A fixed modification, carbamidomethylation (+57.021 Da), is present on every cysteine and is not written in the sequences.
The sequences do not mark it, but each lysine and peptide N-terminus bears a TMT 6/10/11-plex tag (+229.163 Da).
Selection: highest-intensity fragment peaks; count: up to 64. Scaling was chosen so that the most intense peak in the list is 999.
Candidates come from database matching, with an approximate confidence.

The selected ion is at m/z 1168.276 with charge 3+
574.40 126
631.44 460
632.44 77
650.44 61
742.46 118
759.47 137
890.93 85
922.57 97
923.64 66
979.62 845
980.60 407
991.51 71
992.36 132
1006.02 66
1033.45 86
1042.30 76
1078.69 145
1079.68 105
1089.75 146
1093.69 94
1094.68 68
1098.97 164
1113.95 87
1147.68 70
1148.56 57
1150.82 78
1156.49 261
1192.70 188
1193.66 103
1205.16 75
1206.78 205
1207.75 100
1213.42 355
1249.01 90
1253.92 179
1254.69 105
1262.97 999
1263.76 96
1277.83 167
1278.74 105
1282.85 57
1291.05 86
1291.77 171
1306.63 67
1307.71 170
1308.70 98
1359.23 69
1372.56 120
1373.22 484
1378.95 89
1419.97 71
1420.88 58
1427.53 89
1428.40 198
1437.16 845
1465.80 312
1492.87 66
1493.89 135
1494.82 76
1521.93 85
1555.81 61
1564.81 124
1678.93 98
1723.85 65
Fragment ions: y_3 +PTK (574.40), y_4 +G (631.44), y_5 +Q (759.47), y_6 +Y (922.57), y_7 +G (979.62), y_8 +V (1078.69), y_9 +N (1192.70), y_10 +N[Deamidated] (1307.71), y_14 (1723.85), y_17(2+) +GET (1006.02), y_19(2+) +TN (1113.95), y_25(2+) (1427.53), b_4 (650.44), b_8 (1093.69), b_9 +I (1206.78), b_10 +A (1277.83), b_11 +T (1378.95), b_12 +N (1492.87), b_14 +GE (1678.93), b_15(2+) +T (890.93), b_17(2+) +SD (991.51), b_18(2+) +T (1042.30), b_19(2+) +L (1098.97), b_20(2+) +N[Deamidated] (1156.49), b_21(2+) +N (1213.42), b_22(2+) +V (1262.97), b_23(2+) +G (1291.05), b_24(2+) +Y (1372.56), b_25(2+) +Q (1437.16), y_5-NH3 (742.46), b_19-H2O(2+) (1089.75), b_22-H2O(2+) (1253.92), y_12 or a_13 (1521.93), y_6 13C (923.64), y_7 13C (980.60), y_8 13C (1079.68), b_8 13C (1094.68), y_9 13C (1193.66), b_9 13C (1207.75), b_10 13C (1278.74), y_10 13C (1308.70)
Sequence: HGIILNSEIATNGETSDTLN[Deamidated]NVGYQGPTK
P(correct): 60%
Other candidates: HGIILNSEIATNGETSDTLNN[Deamidated]VGYQGPTK (confidence 15%); HGIILNSEIATN[Deamidated]GETSDTLNNVGYQGPTK (confidence 10%)
These differ only in where the modification sits.
Organism: Homo sapiens | Precursor neutral mass: 3501.806 Da

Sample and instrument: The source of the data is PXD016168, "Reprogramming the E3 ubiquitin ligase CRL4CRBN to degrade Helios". The sample was sourced from Homo sapiens. The sample: run type: fraction series; strain: Jurkat; material: cells; health: T-cell acute lymphoblastic leukemia cell line; time: 4 hours; tmt channels: vehicle (DMSO) x3, ALV1 1 µM, ALV2 1 µM; fraction: 10. The sample was digested using trypsin. MS instrument: Orbitrap Fusion Lumos | fragmentation: CID. Fragment masses are of low resolution, good to about 0.5 m/z.